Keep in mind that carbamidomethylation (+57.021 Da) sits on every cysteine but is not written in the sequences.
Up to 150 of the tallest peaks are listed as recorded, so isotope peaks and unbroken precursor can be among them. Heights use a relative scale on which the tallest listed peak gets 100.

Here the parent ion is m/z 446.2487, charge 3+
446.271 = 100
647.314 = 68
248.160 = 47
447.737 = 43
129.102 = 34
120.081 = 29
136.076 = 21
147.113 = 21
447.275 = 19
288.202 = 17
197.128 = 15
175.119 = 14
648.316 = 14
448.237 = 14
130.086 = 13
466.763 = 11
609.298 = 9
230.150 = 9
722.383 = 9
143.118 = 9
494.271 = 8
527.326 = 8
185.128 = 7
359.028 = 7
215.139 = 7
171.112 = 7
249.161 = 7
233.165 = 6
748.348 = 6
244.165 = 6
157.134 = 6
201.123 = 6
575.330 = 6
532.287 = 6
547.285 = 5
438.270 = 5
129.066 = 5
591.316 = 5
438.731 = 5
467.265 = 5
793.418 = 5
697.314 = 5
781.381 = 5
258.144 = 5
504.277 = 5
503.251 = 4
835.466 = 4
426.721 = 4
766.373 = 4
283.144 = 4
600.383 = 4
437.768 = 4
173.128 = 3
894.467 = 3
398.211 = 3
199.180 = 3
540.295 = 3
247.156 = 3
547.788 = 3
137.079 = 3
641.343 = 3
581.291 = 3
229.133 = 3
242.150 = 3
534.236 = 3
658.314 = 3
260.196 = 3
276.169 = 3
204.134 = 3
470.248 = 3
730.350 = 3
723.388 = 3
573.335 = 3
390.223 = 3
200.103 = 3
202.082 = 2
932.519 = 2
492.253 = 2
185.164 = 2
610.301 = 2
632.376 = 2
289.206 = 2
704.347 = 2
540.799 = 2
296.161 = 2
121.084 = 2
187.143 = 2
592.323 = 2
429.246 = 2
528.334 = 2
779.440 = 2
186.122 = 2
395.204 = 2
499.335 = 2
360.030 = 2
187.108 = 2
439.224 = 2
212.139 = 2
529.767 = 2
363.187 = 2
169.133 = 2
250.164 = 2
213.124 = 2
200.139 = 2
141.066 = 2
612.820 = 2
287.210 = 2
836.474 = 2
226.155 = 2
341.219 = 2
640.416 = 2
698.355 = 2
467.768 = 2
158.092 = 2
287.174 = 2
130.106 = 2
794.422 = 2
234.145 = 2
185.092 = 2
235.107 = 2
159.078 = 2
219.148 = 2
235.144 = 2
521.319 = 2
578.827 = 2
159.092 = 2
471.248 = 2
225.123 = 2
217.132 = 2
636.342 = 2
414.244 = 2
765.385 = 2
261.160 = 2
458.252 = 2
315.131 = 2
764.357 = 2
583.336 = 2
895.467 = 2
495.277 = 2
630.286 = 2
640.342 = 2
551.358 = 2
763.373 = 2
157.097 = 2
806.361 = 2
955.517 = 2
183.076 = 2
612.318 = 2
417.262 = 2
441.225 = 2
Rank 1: SGIFPSNYVKPK - 0.90
Monoisotopic mass: 1335.7187 Da
Mass error: +4.2 ppm
Backbone bonds with an ion: 5 of 11
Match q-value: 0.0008
Protein's organism: Homo sapiens
Observed mass: 1335.724 Da
Interpreted peaks: 147.113 y1, 244.165 y2, 835.466 y7, 932.519 y8, 466.763 y8^2+, 540.295 y9^2+, 258.144 b3, 547.285 b10^2+, 129.102 y1-H2O, 130.086 y1-NH3, 226.155 y2-H2O, 458.252 y8-NH3^2+, 230.150 a3, 120.081 imm. F, 136.076 imm. Y, 121.084 imm. F isotope, 130.106 y1-H2O isotope, 137.079 imm. Y isotope, 467.265 y8^2+ isotope, 467.768 y8^2+ 2nd isotope, 540.799 y9^2+ isotope, 547.788 b10^2+ isotope, 836.474 y7 isotope

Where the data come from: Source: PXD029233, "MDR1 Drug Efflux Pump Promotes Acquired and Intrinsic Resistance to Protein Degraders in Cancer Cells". The sample under study is from Homo sapiens. The peptides come from proteins digested with trypsin. These are HCD spectra.